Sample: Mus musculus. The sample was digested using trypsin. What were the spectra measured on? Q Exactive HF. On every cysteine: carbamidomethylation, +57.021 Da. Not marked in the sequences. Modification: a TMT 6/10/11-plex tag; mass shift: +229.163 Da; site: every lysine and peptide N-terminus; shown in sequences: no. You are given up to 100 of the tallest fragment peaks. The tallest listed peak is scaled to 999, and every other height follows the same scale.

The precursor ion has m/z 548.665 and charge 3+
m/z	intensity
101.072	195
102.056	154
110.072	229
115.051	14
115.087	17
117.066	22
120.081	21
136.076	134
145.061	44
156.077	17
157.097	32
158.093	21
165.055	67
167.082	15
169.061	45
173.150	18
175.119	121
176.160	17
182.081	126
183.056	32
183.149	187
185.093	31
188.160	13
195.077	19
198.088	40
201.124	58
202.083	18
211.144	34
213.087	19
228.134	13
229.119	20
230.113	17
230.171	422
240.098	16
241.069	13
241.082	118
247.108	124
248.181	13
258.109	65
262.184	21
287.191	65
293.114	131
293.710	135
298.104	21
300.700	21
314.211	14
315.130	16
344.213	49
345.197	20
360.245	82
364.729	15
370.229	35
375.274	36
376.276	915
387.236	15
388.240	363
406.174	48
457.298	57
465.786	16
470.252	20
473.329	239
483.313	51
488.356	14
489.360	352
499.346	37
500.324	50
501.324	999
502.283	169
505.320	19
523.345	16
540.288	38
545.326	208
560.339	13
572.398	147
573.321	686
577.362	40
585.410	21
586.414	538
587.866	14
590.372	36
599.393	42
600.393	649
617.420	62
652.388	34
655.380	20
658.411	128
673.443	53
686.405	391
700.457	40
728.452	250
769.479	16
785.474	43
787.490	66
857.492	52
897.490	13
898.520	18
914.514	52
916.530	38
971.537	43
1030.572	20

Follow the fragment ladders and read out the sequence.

The neutral mass is 1642.973 Da for the 3+ precursor at m/z 548.665.

y ladder, read from the C-terminal end, beginning with water plus a proton (19.018):
y1 376.276: +357.258 = K(+229.16)
y2 489.360: +113.084 = L/I
y3 586.414: +97.054 = P
y4 673.443: +87.029 = S
y? 787.490: +114.047 = a mass that would fit N, or G + G
y? 916.530: +129.040 = E
Subtract the last y ion from the whole peptide (MH+): 727.45 = residues not identified by this step

b ladder as read from the N-terminus, with a proton (1.007) as the base:
b1 287.191: +286.184 = G with the terminal +229.16
b2 388.240: +101.049 = T
b3 501.324: +113.084 = L/I
b4 600.393: +99.069 = V
b5 728.452: +128.059 = Q
b6 857.492: +129.040 = E
b7 914.514: +57.022 = G
b8 971.537: +57.023 = G

Peptide match GTLVQEGGSPIK; calc. mass 1642.966 Da. The mass differences alone cannot distinguish L from I.

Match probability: 0.99
Annotated peaks: 101.07 imm Q, 102.06 imm E, 115.05 internal GG, 117.07 internal GS-28, 145.06 internal GS, 157.10 internal SP-28, 167.08 internal SP-18, 183.15 internal PI-28, 185.09 internal SP, 202.08 internal GGS, 211.14 internal PI, 228.13 internal VQ, 230.11 internal QE-28, 230.17 intact tag, 240.10 internal QE-18, 258.11 internal QE, 287.19 b1, 293.71 y3(2+), 315.13 internal QEG, 360.25 a2, 370.23 b2-18, 376.28 y1, 388.24 b2, 473.33 a3, 483.31 b3-18, 489.36 y2, 501.32 b3, 572.40 a4, 586.41 y3, 600.39 b4, 673.44 y4, 700.46 a5, 728.45 b5, 769.48 y6-18, 787.49 y6, 857.49 b6, 897.49 b7-17, 898.52 y7-18, 914.51 b7, 916.53 y7, 971.54 b8